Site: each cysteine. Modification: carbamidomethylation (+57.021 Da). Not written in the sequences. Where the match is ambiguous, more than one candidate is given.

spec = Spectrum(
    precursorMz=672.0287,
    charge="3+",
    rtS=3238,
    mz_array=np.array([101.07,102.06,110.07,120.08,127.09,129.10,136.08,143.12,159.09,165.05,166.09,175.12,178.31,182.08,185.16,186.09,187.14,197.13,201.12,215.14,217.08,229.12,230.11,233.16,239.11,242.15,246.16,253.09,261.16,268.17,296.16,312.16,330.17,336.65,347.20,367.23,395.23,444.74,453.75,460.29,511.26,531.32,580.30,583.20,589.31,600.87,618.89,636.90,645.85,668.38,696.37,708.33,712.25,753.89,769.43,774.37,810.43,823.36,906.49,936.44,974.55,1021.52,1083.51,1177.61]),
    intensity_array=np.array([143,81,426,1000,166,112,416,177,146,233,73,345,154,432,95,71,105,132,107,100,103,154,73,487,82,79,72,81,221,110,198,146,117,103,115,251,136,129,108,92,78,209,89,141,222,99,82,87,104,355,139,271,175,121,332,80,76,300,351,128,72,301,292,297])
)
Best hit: (-17.03)-QLAVLDTLGVDHTHAITAR (confidence 99%)
PTMs: cyclisation to pyroglutamate on the N-terminus; Calculated mass: 2013.0643 Da; Precursor error: -0.0 ppm; Bonds covered: 15 of 18; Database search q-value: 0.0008; Species: Scylla paramamosain; Stretches of unproven order: Q1-A3, G9-V10
Peak labels: 175.12 = y1 +R | 246.16 = y2 +A | 347.20 = y3 +T | 460.29 = y4 +I | 531.32 = y5 +A | 668.38 = y6 +H | 769.43 = y7 +T | 906.49 = y8 +H | 453.75 = y8^2+ | 1021.52 = y9 +D | 511.26 = y9^2+ | 1177.61 = y11 +GV | 589.31 = y11^2+ | 645.85 = y12^2+ +L | 696.37 = y13^2+ +T | 753.89 = y14^2+ +D | 810.43 = y15^2+ +L | 296.16 = b3 +(-17.03)-QLA | 395.23 = b4 +V | 444.74 = y8-H2O^2+ | 580.30 = y11-H2O^2+ | 197.13 = a2 | 268.17 = a3 | 367.23 = a4 | 312.16 = int LDT-H2O | 330.17 = int LDT | 101.07 = immonium Q | 110.07 = immonium H

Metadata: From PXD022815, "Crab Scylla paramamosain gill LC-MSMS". Sample from Scylla paramamosain. Digest: trypsin. The mass spectrometer used was Orbitrap Fusion Lumos, with HCD as the fragmentation method.